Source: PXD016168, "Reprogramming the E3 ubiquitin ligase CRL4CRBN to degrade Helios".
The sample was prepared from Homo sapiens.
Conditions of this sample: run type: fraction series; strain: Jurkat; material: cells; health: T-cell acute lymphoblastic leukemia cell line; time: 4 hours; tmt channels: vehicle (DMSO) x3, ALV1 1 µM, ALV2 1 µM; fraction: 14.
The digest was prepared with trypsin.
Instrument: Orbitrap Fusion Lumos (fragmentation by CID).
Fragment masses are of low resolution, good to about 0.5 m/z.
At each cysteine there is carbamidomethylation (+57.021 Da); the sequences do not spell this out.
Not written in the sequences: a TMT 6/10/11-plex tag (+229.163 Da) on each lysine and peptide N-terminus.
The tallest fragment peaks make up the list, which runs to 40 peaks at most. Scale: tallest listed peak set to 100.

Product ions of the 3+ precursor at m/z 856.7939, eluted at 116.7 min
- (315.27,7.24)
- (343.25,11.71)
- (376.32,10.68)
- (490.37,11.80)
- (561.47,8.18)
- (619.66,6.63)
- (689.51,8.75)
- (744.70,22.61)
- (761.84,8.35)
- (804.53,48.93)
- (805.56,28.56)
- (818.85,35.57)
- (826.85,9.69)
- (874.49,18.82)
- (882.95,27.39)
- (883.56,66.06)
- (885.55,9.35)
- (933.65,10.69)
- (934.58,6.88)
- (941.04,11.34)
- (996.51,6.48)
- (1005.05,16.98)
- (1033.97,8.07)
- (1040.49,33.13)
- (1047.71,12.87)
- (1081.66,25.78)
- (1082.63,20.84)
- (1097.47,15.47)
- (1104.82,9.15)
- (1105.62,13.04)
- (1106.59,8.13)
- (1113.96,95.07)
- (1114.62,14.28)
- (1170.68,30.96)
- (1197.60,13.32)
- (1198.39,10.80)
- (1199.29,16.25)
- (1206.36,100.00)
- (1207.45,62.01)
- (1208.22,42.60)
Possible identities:
1) IFAQDENGINRPVCSYVK [0.99]
Modifications: only the fixed ones | Monoisotopic mass: 2567.3572 Da | Precursor error: +1.0 ppm | Matched intensity: 50% | Cleavages seen: 11 of 17 | Protein match: Centrosomal protein of 76 kDa (CEP76, Q8TAP6) | Precursor neutral mass: 2567.360 Da
Annotation:
- (315.27,7.24) a1
- (343.25,11.71) b1
- (376.32,10.68) y1
- (490.37,11.80) b2
- (561.47,8.18) b3
- (619.66,6.63) y8^2
- (689.51,8.75) b4
- (744.70,22.61) b11^2
- (761.84,8.35) y11^2
- (804.53,48.93) b5
- (805.56,28.56) b5 iso1
- (818.85,35.57) y12^2
- (826.85,9.69) ?
- (874.49,18.82) ?
- (882.95,27.39) y13^2
- (883.56,66.06) ?
- (885.55,9.35) y5
- (933.65,10.69) b6
- (934.58,6.88) b6 iso1
- (941.04,11.34) ?
- (996.51,6.48) ?
- (1005.05,16.98) ?
- (1033.97,8.07) ?
- (1040.49,33.13) y16^2
- (1047.71,12.87) b16^2 or b7
- (1081.66,25.78) y7
- (1082.63,20.84) y7 iso1
- (1097.47,15.47) b17^2
- (1104.82,9.15) ?
- (1105.62,13.04) ?
- (1106.59,8.13) ?
- (1113.96,95.07) y17^2
- (1114.62,14.28) ?
- (1170.68,30.96) ?
- (1197.60,13.32) ?
- (1198.39,10.80) ?
- (1199.29,16.25) ?
- (1206.36,100.00) ?
- (1207.45,62.01) ?
- (1208.22,42.60) ?